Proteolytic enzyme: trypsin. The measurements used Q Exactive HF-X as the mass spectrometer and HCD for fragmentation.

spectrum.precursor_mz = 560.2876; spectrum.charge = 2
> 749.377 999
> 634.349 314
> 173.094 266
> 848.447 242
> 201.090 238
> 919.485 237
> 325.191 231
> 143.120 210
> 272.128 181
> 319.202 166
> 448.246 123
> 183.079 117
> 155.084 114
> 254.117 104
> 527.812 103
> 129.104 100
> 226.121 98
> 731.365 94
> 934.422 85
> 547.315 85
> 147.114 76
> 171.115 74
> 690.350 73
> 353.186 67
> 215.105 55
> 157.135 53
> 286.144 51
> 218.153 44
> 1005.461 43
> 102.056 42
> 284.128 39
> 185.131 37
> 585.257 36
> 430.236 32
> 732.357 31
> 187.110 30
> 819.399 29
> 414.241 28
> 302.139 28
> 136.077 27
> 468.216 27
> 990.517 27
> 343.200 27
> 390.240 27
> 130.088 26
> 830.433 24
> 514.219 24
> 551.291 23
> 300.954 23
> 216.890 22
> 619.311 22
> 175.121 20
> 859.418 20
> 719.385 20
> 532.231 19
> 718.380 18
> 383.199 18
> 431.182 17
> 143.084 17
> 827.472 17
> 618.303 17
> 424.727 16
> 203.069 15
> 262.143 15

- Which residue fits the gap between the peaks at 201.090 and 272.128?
  That is a gap of 71.038, so it matches alanine (A) (residue mass 71.037).

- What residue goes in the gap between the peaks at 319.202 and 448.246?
  Between the peaks lies a gap of 129.044, matching glutamate (E), for which the residue mass is 129.043.

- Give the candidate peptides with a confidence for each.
  EAAVDSVETAK (99%)

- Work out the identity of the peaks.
  a1 at 102.056, y1-H2O at 129.104, y1-NH3 at 130.088, internal AA at 143.084, internal AV-CO at 143.120, y1 at 147.114, internal AV at 171.115, a2 at 173.094, b2-H2O at 183.079, internal SV at 187.110, b2 at 201.090, internal DS at 203.069, internal VD at 215.105, y2 at 218.153, b3-H2O at 254.117, b3 at 272.128, internal VDS-H2O at 284.128, internal AVD at 286.144, internal VDS at 302.139, y3 at 319.202, b4-H2O at 353.186, y8^2 at 424.727, y4-H2O at 430.236, internal DSVE at 431.182, y4 at 448.246, b5-H2O at 468.216, y5 at 547.315, y6 at 634.349, y7-H2O at 731.365, y7-NH3 at 732.357, y7 at 749.377, y8-H2O at 830.433, y8 at 848.447, y9 at 919.485, y10 at 990.517

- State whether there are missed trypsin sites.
  No missed sites.